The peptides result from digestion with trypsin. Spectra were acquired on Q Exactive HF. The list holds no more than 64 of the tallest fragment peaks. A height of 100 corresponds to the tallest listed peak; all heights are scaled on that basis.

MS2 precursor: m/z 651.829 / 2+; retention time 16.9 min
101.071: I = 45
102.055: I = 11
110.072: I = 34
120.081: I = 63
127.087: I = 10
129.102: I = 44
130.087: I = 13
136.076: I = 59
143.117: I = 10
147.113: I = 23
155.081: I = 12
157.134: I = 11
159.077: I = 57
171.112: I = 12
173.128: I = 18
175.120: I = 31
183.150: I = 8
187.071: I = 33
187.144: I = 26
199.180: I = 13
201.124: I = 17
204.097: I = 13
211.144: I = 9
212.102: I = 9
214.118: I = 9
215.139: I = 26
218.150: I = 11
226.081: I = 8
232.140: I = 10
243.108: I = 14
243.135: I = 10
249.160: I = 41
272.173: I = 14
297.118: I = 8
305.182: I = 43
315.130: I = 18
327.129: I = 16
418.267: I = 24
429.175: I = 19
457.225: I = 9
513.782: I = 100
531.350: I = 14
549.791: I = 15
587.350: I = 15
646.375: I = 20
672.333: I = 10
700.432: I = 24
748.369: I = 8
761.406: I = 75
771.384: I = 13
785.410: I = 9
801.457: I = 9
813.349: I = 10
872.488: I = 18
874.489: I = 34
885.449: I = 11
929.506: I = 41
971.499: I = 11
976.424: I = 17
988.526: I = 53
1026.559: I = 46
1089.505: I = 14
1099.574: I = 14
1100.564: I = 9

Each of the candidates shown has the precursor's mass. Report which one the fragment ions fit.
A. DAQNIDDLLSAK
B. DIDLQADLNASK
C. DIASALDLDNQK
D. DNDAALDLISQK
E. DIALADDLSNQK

A, peptide DAQNIDDLLSAK. Count of matched b and y ions: 12 for A, 3 for B, 1 for C, 1 for D and 1 for E.

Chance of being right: 99%
Fragment ions: 101.071 (imm. Q) | 129.102 (y1-H2O) | 130.087 (y1-NH3) | 147.113 (y1) | 159.077 (a2) | 187.071 (b2) | 201.124 (y2-NH3) | 218.150 (y2) | 297.118 (b3-H2O) | 305.182 (y3) | 315.130 (b3) | 418.267 (y4) | 429.175 (b4) | 531.350 (y5) | 549.791 (y10-H2O++) | 646.375 (y6) | 761.406 (y7) | 874.489 (y8) | 971.499 (y9-NH3) | 988.526 (y9)